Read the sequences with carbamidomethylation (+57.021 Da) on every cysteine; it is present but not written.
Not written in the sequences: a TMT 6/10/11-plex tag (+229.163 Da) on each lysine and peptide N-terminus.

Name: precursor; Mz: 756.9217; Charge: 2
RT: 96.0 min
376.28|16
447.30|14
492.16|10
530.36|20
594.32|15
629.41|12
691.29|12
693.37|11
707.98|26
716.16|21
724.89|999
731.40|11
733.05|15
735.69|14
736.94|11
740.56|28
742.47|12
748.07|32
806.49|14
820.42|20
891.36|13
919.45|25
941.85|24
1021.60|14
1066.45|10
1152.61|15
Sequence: MMTNLVM(ox)AK
Certainty: strong
Mods: oxidation on M7; Molecular formula: C59[13C]8H119N13[15N]2O17S3; Calculated mass: 1511.8280 Da; Explained intensity: 9%; Bond coverage: 4 of 8; Protein: Spastin (SPAST, Q9UBP0); Taxon: Homo sapiens; Measured neutral mass: 1511.829 Da; Stretches of unproven order: M1-L5
Peaks accounted for: y1 +K 376.28, y2 +A 447.30, y3 +M(ox) 594.32, b5 820.42, b6 +V 919.45, precursor-H2O^2+ 748.07

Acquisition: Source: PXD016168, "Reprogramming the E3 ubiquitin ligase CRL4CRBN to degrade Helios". Taxon: Homo sapiens. Protease used: trypsin. Instrument: Orbitrap Fusion Lumos; fragmentation: CID. Fragment tolerance: 0.5 m/z.